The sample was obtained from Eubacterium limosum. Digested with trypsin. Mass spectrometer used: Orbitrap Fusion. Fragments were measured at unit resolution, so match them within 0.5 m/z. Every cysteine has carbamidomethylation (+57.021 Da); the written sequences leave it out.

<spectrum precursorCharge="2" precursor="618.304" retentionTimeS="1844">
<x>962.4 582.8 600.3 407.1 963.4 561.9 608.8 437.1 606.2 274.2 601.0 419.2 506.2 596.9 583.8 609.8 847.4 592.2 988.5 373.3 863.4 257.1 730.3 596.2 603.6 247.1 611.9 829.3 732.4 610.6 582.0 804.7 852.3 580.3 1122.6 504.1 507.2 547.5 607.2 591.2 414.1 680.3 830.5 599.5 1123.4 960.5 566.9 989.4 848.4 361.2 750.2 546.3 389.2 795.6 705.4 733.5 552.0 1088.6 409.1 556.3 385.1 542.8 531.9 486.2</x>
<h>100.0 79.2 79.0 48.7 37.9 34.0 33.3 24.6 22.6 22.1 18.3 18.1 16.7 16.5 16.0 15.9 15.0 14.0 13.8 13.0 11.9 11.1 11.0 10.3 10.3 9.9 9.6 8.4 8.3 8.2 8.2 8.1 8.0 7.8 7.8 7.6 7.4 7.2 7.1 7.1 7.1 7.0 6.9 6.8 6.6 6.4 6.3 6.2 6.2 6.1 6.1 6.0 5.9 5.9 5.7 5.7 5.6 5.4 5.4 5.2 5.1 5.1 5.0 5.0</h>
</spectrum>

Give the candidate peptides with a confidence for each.
LCDDLLVMEK
Certainty: 99%
Lower-ranked matches: nothing close

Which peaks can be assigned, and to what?
b2 (274.2), a3 (361.2), y3 (407.1), b4-H2O (486.2), b4 (504.1), y4 (506.2), y4 iso1 (507.2), y9++ (561.9), parent-H2O++ (608.8), b6 (730.3), y6 (732.4), b7 (829.3), y7 (847.4), y7 iso1 (848.4), b8 (960.5), y8 (962.4), y8 iso1 (963.4), y9 (1122.6), y9 iso1 (1123.4)

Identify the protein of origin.
ABC transporter ATP-binding protein (B2M23_19510, A0AAC9QXL5), residues 222 to 231.

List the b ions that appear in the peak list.
b2, b4, b6, b7 and b8.

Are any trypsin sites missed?
No site was missed.

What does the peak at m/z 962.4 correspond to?
The peak at m/z 962.4 is the ion y8, which here means the last 8 residues (DDLLVMEK), charge 1+.